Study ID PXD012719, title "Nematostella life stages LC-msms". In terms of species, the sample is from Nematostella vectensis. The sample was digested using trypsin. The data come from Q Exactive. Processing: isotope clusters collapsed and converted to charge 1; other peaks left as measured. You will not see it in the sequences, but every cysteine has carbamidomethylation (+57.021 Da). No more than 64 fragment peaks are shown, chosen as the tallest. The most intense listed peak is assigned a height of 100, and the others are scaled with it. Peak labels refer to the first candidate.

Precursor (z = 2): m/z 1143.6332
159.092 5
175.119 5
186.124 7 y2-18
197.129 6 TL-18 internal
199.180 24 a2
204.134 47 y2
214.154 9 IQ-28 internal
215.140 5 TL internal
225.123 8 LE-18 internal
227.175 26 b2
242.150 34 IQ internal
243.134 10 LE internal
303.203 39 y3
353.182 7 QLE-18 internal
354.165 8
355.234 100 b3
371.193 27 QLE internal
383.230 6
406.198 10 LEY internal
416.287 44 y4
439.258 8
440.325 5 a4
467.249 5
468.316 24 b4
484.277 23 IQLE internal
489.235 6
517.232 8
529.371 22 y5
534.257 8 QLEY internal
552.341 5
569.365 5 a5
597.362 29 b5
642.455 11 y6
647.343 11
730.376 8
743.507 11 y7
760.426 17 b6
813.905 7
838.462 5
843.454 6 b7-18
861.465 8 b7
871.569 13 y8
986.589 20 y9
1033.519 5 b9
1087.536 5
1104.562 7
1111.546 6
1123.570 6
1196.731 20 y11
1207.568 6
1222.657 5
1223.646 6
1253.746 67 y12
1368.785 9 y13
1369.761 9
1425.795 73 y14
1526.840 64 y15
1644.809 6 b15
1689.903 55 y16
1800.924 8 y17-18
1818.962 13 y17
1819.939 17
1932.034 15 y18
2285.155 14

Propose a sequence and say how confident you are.
IIQLEYTGDGPIDQTLLLVGK (confidence 99%)

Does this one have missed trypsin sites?
None.

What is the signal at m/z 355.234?
The signal at m/z 355.234 corresponds to b3, namely the first 3 residues (IIQ), charge 1+.

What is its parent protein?
Cytosol aminopeptidase domain-containing protein (NEMVEDRAFT_v1g189660, A7SGM8), residues 245 to 265.

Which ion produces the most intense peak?
m/z 355.234, ion b3, the first 3 residues (IIQ), charge 1+.